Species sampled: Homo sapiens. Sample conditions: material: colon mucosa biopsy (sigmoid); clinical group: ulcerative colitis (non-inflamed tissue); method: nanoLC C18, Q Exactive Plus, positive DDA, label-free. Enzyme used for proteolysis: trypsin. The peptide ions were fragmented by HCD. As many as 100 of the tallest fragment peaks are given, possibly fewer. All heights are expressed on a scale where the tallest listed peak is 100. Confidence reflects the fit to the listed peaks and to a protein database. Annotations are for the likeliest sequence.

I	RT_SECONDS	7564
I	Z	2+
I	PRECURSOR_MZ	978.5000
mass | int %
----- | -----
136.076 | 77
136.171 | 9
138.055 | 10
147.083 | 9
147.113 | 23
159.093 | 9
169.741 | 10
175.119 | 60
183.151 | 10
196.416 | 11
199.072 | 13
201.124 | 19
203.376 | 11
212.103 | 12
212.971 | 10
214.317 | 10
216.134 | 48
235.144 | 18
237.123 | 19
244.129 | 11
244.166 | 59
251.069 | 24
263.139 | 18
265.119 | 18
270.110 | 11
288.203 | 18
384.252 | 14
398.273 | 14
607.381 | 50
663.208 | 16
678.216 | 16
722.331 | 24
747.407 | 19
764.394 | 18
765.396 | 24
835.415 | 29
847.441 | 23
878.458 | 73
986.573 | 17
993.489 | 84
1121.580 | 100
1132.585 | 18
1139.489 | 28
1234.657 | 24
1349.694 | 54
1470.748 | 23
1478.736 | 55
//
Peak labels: 175.12 y1 +R; 288.20 y2 +L; 878.46 y7; 993.49 y8 +D; 1121.58 y9 +K; 1234.66 y10 +L; 1349.69 y11 +D; 1478.74 y12 +E; 847.44 y14++ +SK; 263.14 b2 +VY; 722.33 b6; 835.42 b7 +L; 235.14 a2; 216.13 SK internal; 244.13 KD internal; 136.08 Imm-Y
Top candidate: VYSKEDLKDMSQMILR
Certainty: 0.99
Mods: none | Formula: C84H142N22O27S2 | Theoretical neutral mass: 1954.9856 Da | Precursor mass error: -0.1 ppm | Intensity explained: 56% | Bond coverage: 9 of 15 | From protein: Protein-arginine deiminase type-2 (PADI2, Q9Y2J8) | Organism: Homo sapiens | Residues whose order the peaks leave open: V1-Y2, S3-K4, M10-I14